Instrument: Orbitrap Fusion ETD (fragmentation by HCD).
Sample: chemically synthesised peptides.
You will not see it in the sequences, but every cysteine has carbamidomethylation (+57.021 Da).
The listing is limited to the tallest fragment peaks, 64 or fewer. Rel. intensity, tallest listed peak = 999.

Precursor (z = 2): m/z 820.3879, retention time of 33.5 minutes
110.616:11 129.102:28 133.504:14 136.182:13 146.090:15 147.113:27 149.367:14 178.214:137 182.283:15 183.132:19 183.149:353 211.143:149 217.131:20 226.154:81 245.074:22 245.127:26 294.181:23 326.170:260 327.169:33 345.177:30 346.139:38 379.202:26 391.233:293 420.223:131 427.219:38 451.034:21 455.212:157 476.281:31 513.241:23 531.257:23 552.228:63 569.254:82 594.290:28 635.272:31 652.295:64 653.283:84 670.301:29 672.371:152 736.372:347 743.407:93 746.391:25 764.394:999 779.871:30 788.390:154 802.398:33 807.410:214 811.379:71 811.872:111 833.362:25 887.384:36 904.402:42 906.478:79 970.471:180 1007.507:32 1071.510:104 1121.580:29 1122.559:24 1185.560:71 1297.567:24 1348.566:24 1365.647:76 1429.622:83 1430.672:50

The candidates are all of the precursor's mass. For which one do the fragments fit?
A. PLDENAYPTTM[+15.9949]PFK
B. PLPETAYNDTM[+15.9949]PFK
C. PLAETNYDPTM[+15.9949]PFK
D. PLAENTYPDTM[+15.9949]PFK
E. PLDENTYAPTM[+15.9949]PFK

Option E, PLDENTYAPTM[+15.9949]PFK.

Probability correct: 98%
Peak identities:
* 129.102 = y1-H2O
* 147.113 = y1
* 183.149 = a2
* 211.143 = b2
* 217.131 = PF-CO internal
* 245.074 = DE internal
* 245.127 = PF internal
* 294.181 = y2
* 326.170 = b3
* 346.139 = PTM[+15.9949] internal
* 391.233 = y3
* 427.219 = a4
* 455.212 = b4
* 552.228 = b5-NH3
* 569.254 = b5
* 652.295 = b6-H2O
* 653.283 = b6-NH3
* 670.301 = b6
* 672.371 = y6-CH4SO
* 736.372 = y6
* 743.407 = y7-CH4SO
* 788.390 = parent-CH4SO²⁺
* 807.410 = y7
* 811.379 = parent-H2O²⁺
* 811.872 = parent-NH3²⁺
* 833.362 = b7
* 887.384 = b8-NH3
* 904.402 = b8
* 970.471 = y8
* 1071.510 = y9
* 1185.560 = y10
* 1297.567 = y11-NH3
* 1429.622 = y12